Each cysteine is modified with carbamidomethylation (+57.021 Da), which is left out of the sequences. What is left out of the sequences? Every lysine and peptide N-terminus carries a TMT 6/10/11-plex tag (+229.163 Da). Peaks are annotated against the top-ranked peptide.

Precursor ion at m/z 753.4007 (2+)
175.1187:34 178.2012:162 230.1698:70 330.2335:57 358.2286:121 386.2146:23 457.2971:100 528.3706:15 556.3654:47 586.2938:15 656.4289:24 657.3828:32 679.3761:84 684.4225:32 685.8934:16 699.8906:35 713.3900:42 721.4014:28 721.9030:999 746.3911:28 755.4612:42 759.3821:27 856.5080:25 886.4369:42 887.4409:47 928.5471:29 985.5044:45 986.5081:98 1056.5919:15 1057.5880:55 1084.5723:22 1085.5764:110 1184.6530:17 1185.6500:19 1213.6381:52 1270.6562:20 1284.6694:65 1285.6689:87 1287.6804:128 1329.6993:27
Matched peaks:
b1: 358.23
b2: 457.30
cleaved tag: 230.17
a1: 330.23
y8-CH4SO 13C: 887.44
b3: 556.37
y9-CH4SO: 985.50
b5: 755.46
y8-CH4SO: 886.44
y1: 175.12
b4: 684.42
precursor-CH4SO++: 721.40
b6: 856.51
a4: 656.43
y3-CH4SO: 386.21
y10-CH4SO: 1084.57
b9 13C: 1185.65
b9: 1184.65
a3: 528.37
b8: 1056.59
y5-CH4SO: 586.29
Top candidate: QVVQATAEQM[Oxidation]R (confident)
Elemental formula: C59[13C]4H109N18[15N]O21S
Theoretical neutral mass: 1504.7871 Da
Matched intensity: 29%
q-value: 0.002
Observed mass: 1504.787 Da

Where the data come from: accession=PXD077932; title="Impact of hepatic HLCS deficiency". Species sampled: Mus musculus. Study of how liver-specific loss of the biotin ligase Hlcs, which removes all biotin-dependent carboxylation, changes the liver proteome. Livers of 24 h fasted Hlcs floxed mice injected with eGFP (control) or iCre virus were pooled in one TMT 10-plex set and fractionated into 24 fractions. Sample conditions: run type: fraction series; material: liver; genotype: Hlcs floxed; time: 24 h fasted; tmt mix: eGFP-injected control and iCre-injected Hlcs liver knockout; fraction: 21. The enzyme used for digestion was trypsin. Instrument used: Orbitrap Fusion Lumos. Fragmentation used: HCD.